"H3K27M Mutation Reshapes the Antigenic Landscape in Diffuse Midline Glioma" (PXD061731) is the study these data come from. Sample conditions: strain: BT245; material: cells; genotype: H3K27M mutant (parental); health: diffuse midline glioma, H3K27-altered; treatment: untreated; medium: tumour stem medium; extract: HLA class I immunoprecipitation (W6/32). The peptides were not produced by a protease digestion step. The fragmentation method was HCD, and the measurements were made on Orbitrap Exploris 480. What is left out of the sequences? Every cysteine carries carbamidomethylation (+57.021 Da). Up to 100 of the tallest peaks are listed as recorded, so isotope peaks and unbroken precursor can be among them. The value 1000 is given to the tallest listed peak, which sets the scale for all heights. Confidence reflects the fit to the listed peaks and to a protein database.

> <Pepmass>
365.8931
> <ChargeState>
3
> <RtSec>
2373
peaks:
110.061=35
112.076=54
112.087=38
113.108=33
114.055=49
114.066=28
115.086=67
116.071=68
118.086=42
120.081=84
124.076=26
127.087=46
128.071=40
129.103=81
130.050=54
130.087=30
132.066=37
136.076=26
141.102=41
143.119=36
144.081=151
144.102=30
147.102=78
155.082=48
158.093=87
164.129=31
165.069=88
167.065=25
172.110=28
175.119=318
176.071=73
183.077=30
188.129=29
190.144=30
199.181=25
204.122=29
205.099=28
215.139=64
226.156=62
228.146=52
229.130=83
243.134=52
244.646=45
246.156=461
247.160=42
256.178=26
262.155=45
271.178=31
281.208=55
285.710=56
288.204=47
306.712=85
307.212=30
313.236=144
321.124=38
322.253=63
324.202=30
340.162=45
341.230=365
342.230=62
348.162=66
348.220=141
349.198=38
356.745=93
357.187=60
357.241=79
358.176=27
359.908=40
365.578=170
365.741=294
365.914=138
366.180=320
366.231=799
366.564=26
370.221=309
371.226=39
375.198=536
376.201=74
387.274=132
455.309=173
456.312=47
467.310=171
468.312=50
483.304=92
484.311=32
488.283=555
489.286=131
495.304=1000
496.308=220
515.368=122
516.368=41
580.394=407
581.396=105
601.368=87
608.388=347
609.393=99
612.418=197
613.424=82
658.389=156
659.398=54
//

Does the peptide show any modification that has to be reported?
No.

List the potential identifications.
* RALPGLLEAR (confidence 99%)

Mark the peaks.
112.087 imm. R-NH3 | 127.087 internal PG-CO | 155.082 internal PG | 158.093 y1-NH3 | 175.119 y1 | 215.139 internal LE-CO | 228.146 b2 | 229.130 y2-NH3 | 243.134 internal LE | 244.646 y4^2 | 246.156 y2 | 247.160 y2 13C | 313.236 a3 | 324.202 b3-NH3 | 341.230 b3 | 342.230 b3 13C | 357.187 y3-H2O | 358.176 y3-NH3 | 375.198 y3 | 376.201 y3 13C | 467.310 a5 | 468.312 a5 13C | 488.283 y4 | 489.286 y4 13C | 495.304 b5 | 496.308 b5 13C | 580.394 a6 | 581.396 a6 13C | 601.368 y5 | 608.388 b6 | 609.393 b6 13C | 658.389 y6 | 659.398 y6 13C
Probably co-isolated: RVNIPKVLR, charge 3, m/z 365.58; its peaks: 256.178 b2 | 288.204 y2 | 370.221 b3 | 387.274 y3 | 483.304 b4 | 515.368 y4 | 612.418 y5